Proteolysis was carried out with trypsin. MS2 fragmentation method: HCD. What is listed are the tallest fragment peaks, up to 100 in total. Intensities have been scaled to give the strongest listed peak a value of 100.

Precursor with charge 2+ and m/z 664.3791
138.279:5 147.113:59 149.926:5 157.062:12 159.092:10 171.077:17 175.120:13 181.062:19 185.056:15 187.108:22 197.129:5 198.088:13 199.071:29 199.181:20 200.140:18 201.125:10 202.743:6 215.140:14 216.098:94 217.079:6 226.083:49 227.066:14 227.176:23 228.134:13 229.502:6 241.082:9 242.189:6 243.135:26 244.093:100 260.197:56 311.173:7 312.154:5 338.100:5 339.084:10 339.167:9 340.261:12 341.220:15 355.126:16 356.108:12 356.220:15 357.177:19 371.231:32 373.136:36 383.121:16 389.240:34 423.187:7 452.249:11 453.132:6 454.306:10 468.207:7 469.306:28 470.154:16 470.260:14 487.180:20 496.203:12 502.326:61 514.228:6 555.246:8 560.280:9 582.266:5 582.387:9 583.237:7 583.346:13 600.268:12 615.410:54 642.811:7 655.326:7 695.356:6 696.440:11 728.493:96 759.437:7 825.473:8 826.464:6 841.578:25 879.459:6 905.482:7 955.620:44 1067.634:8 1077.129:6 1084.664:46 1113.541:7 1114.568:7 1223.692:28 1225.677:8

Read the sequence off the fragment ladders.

A precursor at m/z 664.3791 with charge 2+ means a neutral mass of 1326.744 Da.

y-ion ladder, read starting at the C-terminus, from H2O plus a proton (19.018):
y1 147.113: +128.095 = K
y2 260.197: +113.084 = L/I
y3 389.240: +129.043 = E
y4 502.326: +113.086 = L/I
y5 615.410: +113.084 = L/I
y6 728.493: +113.083 = L/I
y7 841.578: +113.085 = L/I
y8 955.620: +114.042 = N
y9 1084.664: +129.044 = E
From the last y ion up to MH+: 243.09 = possibly D + Q, or E + N, or G + W

b ions, from the N-terminus, starting at a proton (1.007):
b2 244.093: +243.086 = possibly D + Q, or E + N, or G + W
b3 373.136: +129.043 = E
b4 487.180: +114.044 = N
b5 600.268: +113.088 = L/I

That gives <gap 243.086>ENLLLLELK; these steps do not settle the rest. Leu and Ile weigh the same, so both are written L.

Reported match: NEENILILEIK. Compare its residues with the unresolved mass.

Gap 243.086 -> NE (243.086)
Total: 1326.739 Da calculated, 1326.744 Da from the precursor.

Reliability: 0.99
Identified fragments: 244.093: b(2) | 728.493: y(6) | 216.098: a(2) | 502.326: y(4) | 147.113: y(1) | 260.197: y(2) | 615.410: y(5) | 226.083: b(2)-H2O | 1084.664: y(9) | 955.620: y(8) | 373.136: b(3) | 389.240: y(3) | 371.231: y(3)-H2O | 469.306: y(8)-H2O²⁺ | 243.135: int. LE | 841.578: y(7) | 227.176: int. IL | 487.180: b(4) | 199.181: int. IL-CO | 357.177: int. ENI | 200.140: int. NI-CO | 470.154: b(4)-NH3 | 355.126: b(3)-H2O | 356.220: int. ILE | 341.220: int. NIL | 215.140: int. LE-CO | 470.260: int. ENIL | 227.066: b(2)-NH3 | 228.134: int. NI | 340.261: int. ILI | 600.268: b(5) | 356.108: b(3)-NH3 | 454.306: int. NILI | 339.167: int. ENI-H2O | 1067.634: y(9)-NH3 | 583.237: b(5)-NH3 | 242.189: y(2)-H2O